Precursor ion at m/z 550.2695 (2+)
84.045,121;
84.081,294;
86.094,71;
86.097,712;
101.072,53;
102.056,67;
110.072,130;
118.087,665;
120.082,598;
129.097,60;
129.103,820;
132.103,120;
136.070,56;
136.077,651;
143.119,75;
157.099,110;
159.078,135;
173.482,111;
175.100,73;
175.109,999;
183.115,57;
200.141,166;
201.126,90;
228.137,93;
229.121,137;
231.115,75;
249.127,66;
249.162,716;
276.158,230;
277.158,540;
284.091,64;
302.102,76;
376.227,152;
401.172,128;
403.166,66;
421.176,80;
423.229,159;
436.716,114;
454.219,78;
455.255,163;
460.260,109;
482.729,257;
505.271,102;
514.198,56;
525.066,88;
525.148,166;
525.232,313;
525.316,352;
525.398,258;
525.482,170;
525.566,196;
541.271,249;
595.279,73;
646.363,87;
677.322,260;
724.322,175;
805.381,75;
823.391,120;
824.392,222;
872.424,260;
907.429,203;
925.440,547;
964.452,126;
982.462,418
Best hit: YIVEGDFTGV
Estimated probability: 0.99
Alternative assignments: none
Molecular formula: C51H74N10O17
Mass error: +1.0 ppm
Share of listed intensity explained: 65%
Cleavages seen: 7 of 9
Source protein: E3 ubiquitin-protein ligase HERC2 (HERC2, O95714)
Location: 1123-1132
Precursor neutral mass: 1098.524 Da
Order not fixed by the main ion series: Y1-I2, G5-D6
Ion assignments: 118.087 = y1 | 175.109 = y2 | 276.158 = y3 | 423.229 = y4 | 595.279 = y6 | 724.322 = y7 | 823.391 = y8 | 277.158 = b2 | 376.227 = b3 | 505.271 = b4 | 677.322 = b6 | 824.392 = b7 | 925.440 = b8 | 982.462 = b9 | 157.099 = y2-H2O | 805.381 = y8-H2O | 907.429 = b8-H2O | 964.452 = b9-H2O | 249.162 = a2 | 541.271 = parent-H2O^2 | 159.078 = TG internal | 201.126 = VE-CO internal | 229.121 = VE internal | 231.115 = FT-H2O internal | 249.127 = FT internal | 284.091 = EGD-H2O internal | 302.102 = EGD internal | 401.172 = VEGD internal | 421.176 = GDFT internal | 84.045 = E-H2O immonium | 86.097 = L/I immonium | 102.056 = E immonium | 120.082 = F immonium | 136.077 = Y immonium

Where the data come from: Sample from Homo sapiens. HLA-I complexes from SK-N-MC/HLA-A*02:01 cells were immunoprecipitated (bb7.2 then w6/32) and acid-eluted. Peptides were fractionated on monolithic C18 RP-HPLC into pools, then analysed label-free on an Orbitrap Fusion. The peptides went into the measurement without being digested by a protease. Spectra were recorded on Orbitrap Fusion using HCD fragmentation.